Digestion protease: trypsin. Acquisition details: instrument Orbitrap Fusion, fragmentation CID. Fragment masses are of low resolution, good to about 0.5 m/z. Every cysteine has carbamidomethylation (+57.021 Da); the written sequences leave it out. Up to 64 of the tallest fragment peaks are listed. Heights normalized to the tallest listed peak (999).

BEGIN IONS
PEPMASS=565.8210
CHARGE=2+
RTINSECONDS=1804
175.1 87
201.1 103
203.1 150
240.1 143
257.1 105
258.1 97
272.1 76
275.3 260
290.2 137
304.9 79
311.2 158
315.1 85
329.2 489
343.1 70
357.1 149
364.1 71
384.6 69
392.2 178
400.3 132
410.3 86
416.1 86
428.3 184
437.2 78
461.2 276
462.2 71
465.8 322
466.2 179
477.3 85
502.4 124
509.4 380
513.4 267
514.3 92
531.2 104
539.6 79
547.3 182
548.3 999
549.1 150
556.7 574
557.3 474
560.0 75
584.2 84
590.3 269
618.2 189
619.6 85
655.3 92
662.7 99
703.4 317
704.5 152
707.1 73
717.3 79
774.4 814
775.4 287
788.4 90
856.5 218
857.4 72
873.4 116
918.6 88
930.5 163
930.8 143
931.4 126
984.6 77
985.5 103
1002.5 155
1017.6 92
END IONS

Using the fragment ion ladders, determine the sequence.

Since the precursor at m/z 565.8210 has charge 2+, its neutral mass is 1129.627 Da.

y series, C-terminal end first, starting from the mass of water plus a proton (19.018):
y2 275.3: +256.3 = perhaps K/Q + K/Q
y(n) 461.2: +185.9 = possibly W, or A + D, or E + G, or S + V (order not shown)
y(n) 590.3: +129.1 = E
y(n) 703.4: +113.1 = L/I
y(n) 774.4: +71.0 = A
y(n) 873.4: +99.0 = V
y(n) 930.5: +57.1 = G
y(n) 1017.6: +87.1 = S
Mass difference, last y ion to MH+: 113.0 = L/I

Beginning at a proton (1.007), read the b ions from the N-terminus:
b2 201.1: +200.1 = possibly A + E, or L/I + S, or T + V (order not shown)
b(n) 357.1: +156.0 = possibly R, or G + V (order not shown)
b(n) 428.3: +71.2 = A
b(n) 856.5: +428.2 = an unassigned stretch
b(n) 984.6: +128.1 = K/Q
MH+ less water exceeds the last b ion by 128.0, corresponding to K/Q

Sequence with mass gaps: LSGVALE(185.9 Da)(K/Q)(K/Q). Mass does not tell L from I, so L stands for either.

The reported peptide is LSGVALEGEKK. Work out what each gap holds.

185.9 Da is GE, whose residues add up to 186.064.
Calculated mass 1129.634 Da; observed 1129.627 Da.

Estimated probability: 99%
Assigned peaks: b2 at 201.1 | b3-H2O at 240.1 | y2 at 275.3 | a4 at 329.2 | y6-H2O++ at 343.1 | b4 at 357.1 | a5 at 400.3 | b5-H2O at 410.3 | b5 at 428.3 | y8++ at 437.2 | y4 at 461.2 | y4 M+1 at 462.2 | y9++ at 465.8 | y10++ at 509.4 | a6 at 513.4 | precursor-H2O++ at 556.7 | y5 at 590.3 | y6 at 703.4 | y6 M+1 at 704.5 | y7 at 774.4 | y7 M+1 at 775.4 | b9 at 856.5 | b9 M+1 at 857.4 | y8 at 873.4 | y9 at 930.5 | b10 at 984.6 | y10 at 1017.6